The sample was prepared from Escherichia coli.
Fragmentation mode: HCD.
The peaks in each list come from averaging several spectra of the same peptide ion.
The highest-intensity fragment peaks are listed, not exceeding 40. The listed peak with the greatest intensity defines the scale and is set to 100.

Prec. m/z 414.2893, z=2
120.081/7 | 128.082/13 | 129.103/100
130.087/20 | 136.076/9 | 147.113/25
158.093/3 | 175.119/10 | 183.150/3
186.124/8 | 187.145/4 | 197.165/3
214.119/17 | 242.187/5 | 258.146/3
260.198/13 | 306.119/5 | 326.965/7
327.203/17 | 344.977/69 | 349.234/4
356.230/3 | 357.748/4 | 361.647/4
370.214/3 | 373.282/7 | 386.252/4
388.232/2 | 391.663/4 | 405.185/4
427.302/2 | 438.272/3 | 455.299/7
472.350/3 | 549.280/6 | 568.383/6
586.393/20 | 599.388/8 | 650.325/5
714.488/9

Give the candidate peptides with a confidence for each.
LKNVIIK, firm, 99%

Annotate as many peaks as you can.
y(1)-H2O = 129.10, y(1)-NH3 = 130.09, y(1) = 147.11, b(2) = 242.19, y(2) = 260.20, int. NVI = 327.20, y(6)-NH3^2 = 349.23, b(3) = 356.23, y(6)^2 = 357.75, y(3) = 373.28, a(4) = 427.30, b(4)-NH3 = 438.27, b(4) = 455.30, y(4) = 472.35, b(5) = 568.38, y(5) = 586.39, y(6) = 714.49

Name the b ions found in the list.
b2, b3, b4 and b5.